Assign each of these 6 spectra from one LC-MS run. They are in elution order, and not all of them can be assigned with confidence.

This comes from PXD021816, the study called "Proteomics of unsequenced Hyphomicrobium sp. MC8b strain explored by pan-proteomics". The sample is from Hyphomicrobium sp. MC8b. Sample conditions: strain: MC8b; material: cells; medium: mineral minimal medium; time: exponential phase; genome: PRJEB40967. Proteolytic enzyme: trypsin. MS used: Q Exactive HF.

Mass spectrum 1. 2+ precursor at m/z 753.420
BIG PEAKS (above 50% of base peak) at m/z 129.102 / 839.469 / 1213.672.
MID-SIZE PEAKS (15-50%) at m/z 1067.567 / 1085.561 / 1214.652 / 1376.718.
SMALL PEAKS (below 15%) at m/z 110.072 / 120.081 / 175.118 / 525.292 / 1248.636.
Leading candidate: KYGGFLPGIRPGDK with an M+1 precursor
Probability correct: 60%
Explained peaks:
m/z 129.102: y1-H2O
m/z 839.469: y8
m/z 1213.672: y12
m/z 1376.718: y13
m/z 120.081: imm F

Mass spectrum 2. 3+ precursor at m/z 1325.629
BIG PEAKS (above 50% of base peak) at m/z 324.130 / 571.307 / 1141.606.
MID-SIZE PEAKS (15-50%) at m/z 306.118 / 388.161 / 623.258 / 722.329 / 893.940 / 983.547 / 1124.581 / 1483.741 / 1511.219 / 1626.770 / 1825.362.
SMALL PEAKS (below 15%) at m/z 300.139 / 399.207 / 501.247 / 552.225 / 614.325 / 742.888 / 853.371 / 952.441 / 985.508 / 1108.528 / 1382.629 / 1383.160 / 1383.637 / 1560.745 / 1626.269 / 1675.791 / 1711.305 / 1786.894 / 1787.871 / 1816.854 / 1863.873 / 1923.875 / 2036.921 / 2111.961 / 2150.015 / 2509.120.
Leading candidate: DAHPMAVMVGTVGALSSFYHDSTDINDPAQREVASQR with an M+2 precursor
Probability correct: 90%
Modifications: none; Chemical formula: C168H262N50O58S2; Bonds covered: 10 of 36
Explained peaks:
m/z 1141.606: y10
m/z 571.307: y10++
m/z 324.130: b3
m/z 1626.770: y30++ isotope
m/z 1825.362: y34++
m/z 306.118: b3-H2O
m/z 722.329: b7
m/z 623.258: b6
m/z 1124.581: y10-NH3
m/z 1511.219: y28++
m/z 1483.741: y13
m/z 893.940: y16++
m/z 1786.894: y16
m/z 1675.791: y31++
m/z 1382.629: y25++
m/z 853.371: b8
m/z 300.139: internal PMA
m/z 1560.745: y29++
m/z 1626.269: y30++
m/z 952.441: b9
m/z 552.225: b5
m/z 1816.854: y34-NH3++
m/z 399.207: internal PMAV
m/z 1711.305: y32++

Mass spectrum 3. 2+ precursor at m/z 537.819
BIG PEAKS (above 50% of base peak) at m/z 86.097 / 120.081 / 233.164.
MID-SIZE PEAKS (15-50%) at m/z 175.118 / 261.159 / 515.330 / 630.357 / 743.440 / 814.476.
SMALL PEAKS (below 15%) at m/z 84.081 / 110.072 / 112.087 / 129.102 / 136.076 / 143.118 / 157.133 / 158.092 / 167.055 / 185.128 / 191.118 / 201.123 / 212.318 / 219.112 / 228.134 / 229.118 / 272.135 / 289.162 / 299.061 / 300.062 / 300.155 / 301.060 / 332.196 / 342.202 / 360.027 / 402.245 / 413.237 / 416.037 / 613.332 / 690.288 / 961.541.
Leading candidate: no confident match

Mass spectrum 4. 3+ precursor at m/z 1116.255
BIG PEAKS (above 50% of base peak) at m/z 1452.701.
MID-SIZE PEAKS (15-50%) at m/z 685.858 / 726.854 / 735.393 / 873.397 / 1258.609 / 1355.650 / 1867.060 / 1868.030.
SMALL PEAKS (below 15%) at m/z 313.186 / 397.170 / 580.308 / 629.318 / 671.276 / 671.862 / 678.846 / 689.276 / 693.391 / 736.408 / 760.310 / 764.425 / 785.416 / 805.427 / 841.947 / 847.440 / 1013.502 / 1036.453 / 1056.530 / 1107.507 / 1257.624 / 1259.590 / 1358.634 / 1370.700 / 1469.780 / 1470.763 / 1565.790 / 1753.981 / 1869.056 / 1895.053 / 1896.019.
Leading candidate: unknown

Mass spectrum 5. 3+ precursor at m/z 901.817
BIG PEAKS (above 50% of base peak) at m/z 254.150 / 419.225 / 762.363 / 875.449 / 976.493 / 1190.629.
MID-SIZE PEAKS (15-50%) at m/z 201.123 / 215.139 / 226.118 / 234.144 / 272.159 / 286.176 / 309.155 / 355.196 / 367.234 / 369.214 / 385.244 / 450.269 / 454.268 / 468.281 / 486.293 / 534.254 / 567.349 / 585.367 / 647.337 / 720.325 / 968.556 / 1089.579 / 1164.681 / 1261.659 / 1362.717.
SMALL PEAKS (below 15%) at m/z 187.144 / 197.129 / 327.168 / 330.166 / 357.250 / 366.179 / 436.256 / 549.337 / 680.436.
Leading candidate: VTALTVIAGTMGPQSATLTLDIEGQSK with an M+1 precursor
Probability correct: 90%
Modifications: none; Chemical formula: C116H200N30O41S; Bonds covered: 8 of 26
Explained peaks:
m/z 419.225: y4
m/z 254.150: b3-H2O
m/z 468.281: b5-H2O
m/z 567.349: b6-H2O
m/z 201.123: b2
m/z 1362.717: y13
m/z 234.144: y2
m/z 486.293: b5
m/z 585.367: b6
m/z 272.159: b3
m/z 286.176: internal TAL
m/z 385.244: b4
m/z 367.234: b4-H2O
m/z 680.436: b7-H2O
m/z 330.166: internal TLD
m/z 357.250: a4

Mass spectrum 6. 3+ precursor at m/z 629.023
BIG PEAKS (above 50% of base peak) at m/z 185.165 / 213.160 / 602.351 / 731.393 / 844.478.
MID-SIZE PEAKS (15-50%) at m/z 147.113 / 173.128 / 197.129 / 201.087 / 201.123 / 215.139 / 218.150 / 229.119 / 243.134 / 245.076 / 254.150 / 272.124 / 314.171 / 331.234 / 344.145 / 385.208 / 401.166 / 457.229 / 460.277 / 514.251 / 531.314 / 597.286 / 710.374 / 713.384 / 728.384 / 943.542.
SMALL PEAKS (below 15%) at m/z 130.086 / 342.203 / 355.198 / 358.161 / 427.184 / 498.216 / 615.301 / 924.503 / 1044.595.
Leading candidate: unidentified